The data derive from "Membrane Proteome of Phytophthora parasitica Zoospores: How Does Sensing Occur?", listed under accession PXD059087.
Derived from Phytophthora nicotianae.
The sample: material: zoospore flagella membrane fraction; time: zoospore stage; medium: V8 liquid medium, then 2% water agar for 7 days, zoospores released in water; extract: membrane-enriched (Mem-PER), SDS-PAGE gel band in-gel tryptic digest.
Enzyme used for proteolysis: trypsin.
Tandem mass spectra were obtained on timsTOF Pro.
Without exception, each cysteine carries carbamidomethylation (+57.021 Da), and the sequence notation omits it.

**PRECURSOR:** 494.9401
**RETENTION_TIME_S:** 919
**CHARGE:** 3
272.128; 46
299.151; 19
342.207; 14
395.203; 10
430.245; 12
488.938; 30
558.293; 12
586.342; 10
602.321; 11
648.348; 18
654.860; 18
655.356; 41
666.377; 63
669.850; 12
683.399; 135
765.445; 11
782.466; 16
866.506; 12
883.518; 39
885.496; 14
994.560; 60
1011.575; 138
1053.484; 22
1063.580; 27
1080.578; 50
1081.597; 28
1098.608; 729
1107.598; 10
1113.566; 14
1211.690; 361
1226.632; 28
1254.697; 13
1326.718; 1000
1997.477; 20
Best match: GVDISQTVPGTRPR [99%]
Theoretical neutral mass: 1481.7950 Da | Share of listed intensity explained: 90% | Cleavages seen: 9 of 13 | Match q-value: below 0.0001 | Order taken from the database: G1-V2, G10-P13
Assigned peaks:
1326.718 y12
1098.608 y10
1211.690 y11
1011.575 y9
683.399 y6
666.377 y6-NH3
994.560 y9-NH3
272.128 b3
655.356 y12-NH3(2+)
883.518 y8
488.938 precursor-H2O(3+)
1081.597 y10-NH3
654.860 b13(2+)
782.466 y7
342.207 y6(2+)
765.445 y7-NH3
586.342 y5